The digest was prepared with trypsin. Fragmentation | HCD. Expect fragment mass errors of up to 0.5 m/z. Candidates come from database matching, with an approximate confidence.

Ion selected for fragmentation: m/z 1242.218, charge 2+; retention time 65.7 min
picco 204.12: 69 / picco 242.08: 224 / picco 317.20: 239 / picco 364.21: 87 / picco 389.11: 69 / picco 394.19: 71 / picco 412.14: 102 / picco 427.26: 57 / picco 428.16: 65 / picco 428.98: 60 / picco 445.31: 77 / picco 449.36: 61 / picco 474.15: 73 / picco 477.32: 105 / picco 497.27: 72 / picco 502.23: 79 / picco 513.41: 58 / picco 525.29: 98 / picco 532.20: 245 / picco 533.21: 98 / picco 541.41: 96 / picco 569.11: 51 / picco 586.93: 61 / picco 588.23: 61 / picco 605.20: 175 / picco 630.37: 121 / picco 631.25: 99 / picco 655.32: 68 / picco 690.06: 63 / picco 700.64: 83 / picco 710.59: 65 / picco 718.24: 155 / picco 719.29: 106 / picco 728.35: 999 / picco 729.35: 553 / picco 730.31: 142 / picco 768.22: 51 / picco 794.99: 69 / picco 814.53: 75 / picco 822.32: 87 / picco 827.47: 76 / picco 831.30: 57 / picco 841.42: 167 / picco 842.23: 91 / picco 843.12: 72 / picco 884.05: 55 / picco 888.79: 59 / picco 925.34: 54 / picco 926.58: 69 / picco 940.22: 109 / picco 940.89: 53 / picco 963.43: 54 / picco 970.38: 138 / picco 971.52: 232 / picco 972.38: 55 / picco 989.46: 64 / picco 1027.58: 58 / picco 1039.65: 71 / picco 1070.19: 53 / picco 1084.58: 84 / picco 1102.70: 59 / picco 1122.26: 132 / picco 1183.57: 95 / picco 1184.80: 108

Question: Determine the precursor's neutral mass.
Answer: The neutral mass is 2482.421 Da, from (m/z − 1.00728) × 2.

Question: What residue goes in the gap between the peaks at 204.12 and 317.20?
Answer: The distance between the peaks is 113.08, which fits the residue mass of leucine or isoleucine (L/I), 113.08.

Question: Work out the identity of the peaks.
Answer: y2 +GK = 204.12 | y3 +L = 317.20 | y4 +Q = 445.31 | y5 +S = 532.20 | y6 +V = 631.25 | y7 +P = 728.35 | y8 +I = 841.42 | y9 +E = 970.38 | y11 +NV = 1183.57 | y17^2 = 940.22 | b2 +LQ = 242.08 | b3 +F = 389.11 | b5 +TD = 605.20 | b6 +I = 718.24 | b7 +L = 831.30 | b9 +GT = 989.46 | y4-18 = 427.26 | y4-17 = 428.16 | b5-17 = 588.23 | b9-18 = 971.52 | b10-18 = 1084.58 | y5+i = 533.21 | y7+i = 729.35 | y8+i = 842.23

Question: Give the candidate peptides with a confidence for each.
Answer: LQFTDILGTIK(+70.04)NVEIPVSQLGK (90%)

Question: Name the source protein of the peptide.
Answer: Glutamine synthetase (glnA, P12425), residues 23 to 44.

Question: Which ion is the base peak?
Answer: Ion: y7. m/z: 728.35. Corresponds to the last 7 residues (PVSQLGK), charge 1+.